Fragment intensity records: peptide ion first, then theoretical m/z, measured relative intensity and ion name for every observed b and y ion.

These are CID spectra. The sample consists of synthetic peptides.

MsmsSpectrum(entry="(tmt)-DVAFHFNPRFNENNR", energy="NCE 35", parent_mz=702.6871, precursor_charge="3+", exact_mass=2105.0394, mz=[289.162,345.197,400.219,403.205,444.266,473.753,475.234,515.303,523.760,530.774,532.247,579.301,580.781,646.290,654.316,657.351,662.371,722.845,787.907,793.359,796.379,799.430,831.898,852.428,881.432,909.450,946.498,949.460,966.471,1046.513,1060.541,1157.594], height=[3,27,52,24,12,18,3,47,29,44,11,5,6,18,26,18,86,9,18,23,20,29,35,62,100,26,17,2,65,3,18,2], assignment=["y2","b1","b5 2+","y3","b2","b6 2+","y7 2+","b3","y8 2+","b7 2+","y4","b8 2+","y9 2+","y5","y10 2+","b9 2+","b4","y11 2+","b11 2+","y6","y12 2+","b5","y13 2+","b12 2+","y14 2+","b13 2+","b6","y7","b14 2+","y8","b7","b8"])

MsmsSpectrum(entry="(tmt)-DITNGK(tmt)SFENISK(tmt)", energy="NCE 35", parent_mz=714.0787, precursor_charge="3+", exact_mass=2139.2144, mz=[345.197,345.721,376.276,458.281,463.308,544.329,559.329,576.392,587.845,661.379,673.372,690.435,705.922,725.901,730.393,734.432,782.922,791.454,819.477,839.464,841.978,882.980,898.520,966.546,1053.578,1087.651,1410.836,1450.794], height=[36,4,23,16,47,30,9,26,18,26,18,40,5,47,6,48,100,23,27,43,53,16,68,16,19,3,1,3], assignment=["b1","y4 2+","y1","b2","y2","b6 2+","b3","y3","b7 2+","b8 2+","b4","y4","y8 2+","b9 2+","b5","y9 2+","b10 2+","y10 2+","y5","b11 2+","y11 2+","b12 2+","y12 2+","y6","y7","b6","y8","b9"])

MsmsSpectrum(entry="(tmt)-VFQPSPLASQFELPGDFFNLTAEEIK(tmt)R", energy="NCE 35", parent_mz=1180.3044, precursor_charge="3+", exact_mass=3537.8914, mz=[329.239,387.755,452.277,476.307,487.795,532.377,538.319,594.861,604.366,645.461,651.883,701.418,725.417,774.503,788.450,798.951,856.464,884.975,903.546,933.502,974.583,990.044,998.587,1054.565,1069.624,1075.631,1128.099,1156.656,1188.715,1192.128,1235.644,1271.163,1284.715,1302.758,1327.705,1376.231,1419.747,1431.783,1449.826,1468.274,1532.303,1560.826,1596.895,1605.837,1673.910,1682.897,1711.922,1768.943,1865.996,1943.011,1979.080], height=[2,3,1,14,2,2,3,4,47,5,6,2,4,6,32,84,2,6,7,86,11,19,19,6,24,16,10,10,5,2,17,4,11,9,2,26,7,8,12,100,6,22,16,29,47,11,4,5,60,13,5], assignment=["b1","y4 2+","y5 2+","b2","y6 2+","y2","y7 2+","y8 2+","b3","y3","y9 2+","b4","y10 2+","y4","b5","y11 2+","y12 2+","y13 2+","y5","y14 2+","y6","y15 2+","b7","y16 2+","b8","y7","y17 2+","b9","y8","y18 2+","y19 2+","y20 2+","b10","y9","y21 2+","y22 2+","y23 2+","b11","y10","y24 2+","y25 2+","b12","y11","y26 2+","b13","b26 2+","y12","y13","y14","b16","y15"])